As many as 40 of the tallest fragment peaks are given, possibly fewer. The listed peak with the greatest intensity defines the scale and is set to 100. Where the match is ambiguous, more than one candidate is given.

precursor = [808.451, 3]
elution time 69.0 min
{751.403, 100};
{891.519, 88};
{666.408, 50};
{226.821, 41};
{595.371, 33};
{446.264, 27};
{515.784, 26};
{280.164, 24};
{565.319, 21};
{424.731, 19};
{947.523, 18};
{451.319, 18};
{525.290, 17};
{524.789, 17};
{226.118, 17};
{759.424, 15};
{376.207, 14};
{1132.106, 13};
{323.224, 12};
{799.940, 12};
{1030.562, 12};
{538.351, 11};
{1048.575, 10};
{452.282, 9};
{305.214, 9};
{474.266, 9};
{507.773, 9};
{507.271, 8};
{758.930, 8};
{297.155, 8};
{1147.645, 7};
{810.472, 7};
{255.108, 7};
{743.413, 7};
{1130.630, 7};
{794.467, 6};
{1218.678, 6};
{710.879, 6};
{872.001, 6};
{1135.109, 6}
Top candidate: (+304.21)-FQGNPVTVANSIPQAGSK(+304.21), fairly high, 90%
Modified residues: a TMTpro tag on the N-terminus and a TMTpro tag on K18; Share of listed intensity explained: 58%; Cleavages seen: 12 of 17; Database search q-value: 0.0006; Neutral mass: 2422.331 Da; Residues the ladder does not order: Q2-N4, P5-V6, N10-I12
Peak identities:
{751.403, 100} = b(4);
{891.519, 88} = y(6);
{666.408, 50} = y(4);
{226.821, 41} = ?;
{595.371, 33} = y(3);
{446.264, 27} = y(6)²⁺;
{515.784, 26} = ?;
{280.164, 24} = ?;
{565.319, 21} = ?;
{424.731, 19} = ?;
{947.523, 18} = b(6);
{451.319, 18} = y(1);
{525.290, 17} = ?;
{524.789, 17} = ?;
{226.118, 17} = int PQ;
{759.424, 15} = ?;
{376.207, 14} = ?;
{1132.106, 13} = ?;
{323.224, 12} = ?;
{799.940, 12} = ?;
{1030.562, 12} = b(7)-H2O;
{538.351, 11} = y(2);
{1048.575, 10} = b(7);
{452.282, 9} = b(1);
{305.214, 9} = cleaved tag;
{474.266, 9} = ?;
{507.773, 9} = ?;
{507.271, 8} = ?;
{758.930, 8} = ?;
{297.155, 8} = int PQA;
{1147.645, 7} = b(8);
{810.472, 7} = ?;
{255.108, 7} = ?;
{743.413, 7} = ?;
{1130.630, 7} = ?;
{794.467, 6} = y(5);
{1218.678, 6} = b(9);
{710.879, 6} = ?;
{872.001, 6} = ?;
{1135.109, 6} = ?

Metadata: Peptides were produced with trypsin as the protease. The spectra were recorded on Orbitrap Fusion Lumos.